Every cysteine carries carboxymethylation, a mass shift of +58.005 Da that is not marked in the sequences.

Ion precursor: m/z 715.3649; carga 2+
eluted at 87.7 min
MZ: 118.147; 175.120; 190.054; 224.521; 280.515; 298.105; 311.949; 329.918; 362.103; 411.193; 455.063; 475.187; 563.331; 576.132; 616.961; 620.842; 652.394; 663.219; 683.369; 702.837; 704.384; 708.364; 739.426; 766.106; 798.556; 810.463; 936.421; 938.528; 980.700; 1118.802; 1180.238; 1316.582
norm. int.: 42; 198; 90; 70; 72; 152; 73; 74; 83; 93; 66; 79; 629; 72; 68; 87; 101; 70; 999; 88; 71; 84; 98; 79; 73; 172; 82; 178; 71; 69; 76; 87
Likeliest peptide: [+42.0106]-M[+15.9949]DGLQASAGPLRR (40%); none of these (60%)
Peak identities: y1 (175.120); b1 (190.054); b3-CH4SO (298.105); b3 (362.103); b4 (475.187); y11²⁺ (563.331); y12²⁺ (620.842); y6-NH3 (652.394); p-CH4SO²⁺ (683.369); y7-NH3 (739.426); y8-NH3 (810.463); y9-NH3 (938.528)

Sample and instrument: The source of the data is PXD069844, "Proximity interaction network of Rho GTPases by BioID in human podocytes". Taxonomy: Homo sapiens. Sample details: material: immortalized podocytes, streptavidin pulldown; treatment: BioID bait Cdc42; genotype: nucleotide-free mutant. Proteins were proteolysed with trypsin. Acquisition was done on Orbitrap Fusion.